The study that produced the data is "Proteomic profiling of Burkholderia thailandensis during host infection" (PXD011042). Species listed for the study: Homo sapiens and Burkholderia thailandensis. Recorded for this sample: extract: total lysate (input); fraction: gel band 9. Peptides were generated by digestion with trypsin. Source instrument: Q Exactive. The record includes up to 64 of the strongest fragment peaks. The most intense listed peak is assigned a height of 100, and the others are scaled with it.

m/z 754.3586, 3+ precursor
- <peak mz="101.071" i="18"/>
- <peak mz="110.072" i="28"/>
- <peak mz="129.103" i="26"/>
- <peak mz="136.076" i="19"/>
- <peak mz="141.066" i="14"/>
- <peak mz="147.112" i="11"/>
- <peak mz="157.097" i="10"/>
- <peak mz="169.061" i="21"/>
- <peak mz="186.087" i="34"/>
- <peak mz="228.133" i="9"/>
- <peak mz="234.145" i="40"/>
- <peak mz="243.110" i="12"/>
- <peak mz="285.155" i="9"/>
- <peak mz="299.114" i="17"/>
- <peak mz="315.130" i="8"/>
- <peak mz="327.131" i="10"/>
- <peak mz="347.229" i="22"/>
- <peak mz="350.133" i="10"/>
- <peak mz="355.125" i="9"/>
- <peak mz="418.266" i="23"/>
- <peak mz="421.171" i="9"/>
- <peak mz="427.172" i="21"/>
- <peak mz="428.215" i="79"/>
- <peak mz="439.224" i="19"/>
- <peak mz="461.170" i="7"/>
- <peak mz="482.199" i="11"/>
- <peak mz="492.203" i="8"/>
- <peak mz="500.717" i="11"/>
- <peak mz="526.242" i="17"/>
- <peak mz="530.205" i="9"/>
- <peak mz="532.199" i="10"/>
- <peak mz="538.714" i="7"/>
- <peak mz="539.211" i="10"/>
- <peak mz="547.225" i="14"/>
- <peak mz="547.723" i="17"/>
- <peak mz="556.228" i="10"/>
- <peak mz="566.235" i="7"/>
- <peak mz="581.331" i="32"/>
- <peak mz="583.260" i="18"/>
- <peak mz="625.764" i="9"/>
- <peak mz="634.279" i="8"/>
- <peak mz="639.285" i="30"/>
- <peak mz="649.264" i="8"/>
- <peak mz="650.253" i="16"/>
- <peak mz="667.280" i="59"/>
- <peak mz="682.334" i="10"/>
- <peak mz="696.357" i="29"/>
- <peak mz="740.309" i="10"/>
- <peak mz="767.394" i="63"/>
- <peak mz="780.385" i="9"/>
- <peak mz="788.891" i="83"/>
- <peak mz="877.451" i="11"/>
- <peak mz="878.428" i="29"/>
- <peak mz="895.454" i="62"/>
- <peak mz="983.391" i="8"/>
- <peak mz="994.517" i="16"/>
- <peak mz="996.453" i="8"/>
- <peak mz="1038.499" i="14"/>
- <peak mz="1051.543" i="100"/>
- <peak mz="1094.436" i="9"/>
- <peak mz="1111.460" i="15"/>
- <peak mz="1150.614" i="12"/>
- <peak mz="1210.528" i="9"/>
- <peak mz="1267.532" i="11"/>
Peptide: ANGESAHW(+15.99)NQVGVQADYALSK (75%); something unlisted (25%)
Precursor neutral mass: 2260.054 Da
What each peak is:
y10 1051.54
y14-18(2+) 788.89
y7 767.39
y8 895.45
b7 667.28
y2 234.15
b2 186.09
y5 581.33
a7 639.29
y6 696.36
y8-17 878.43
immonium H 110.07
y1-18 129.10
y4 418.27
y3 347.23
b2-17 169.06
immonium Y 136.08
y8-18(2+) 439.22
immonium Q 101.07
b10-17(2+) 547.72
b7-17 650.25
y9 994.52
b10 1111.46
y19(2+) 1038.50
b10-18(2+) 547.23
y11 1150.61
b3 243.11
b12 1267.53
y8-18 877.45
y1 147.11
b10(2+) 556.23
internal ADY 350.13
internal VG 157.10
b10-17 1094.44
internal QV 228.13
internal QVG 285.16
b11 1210.53
b4-17 355.13
b12-17(2+) 625.76
internal ADYA 421.17
b9(2+) 492.20
b12(2+) 634.28
b7-18 649.26
b9 983.39
internal QAD 315.13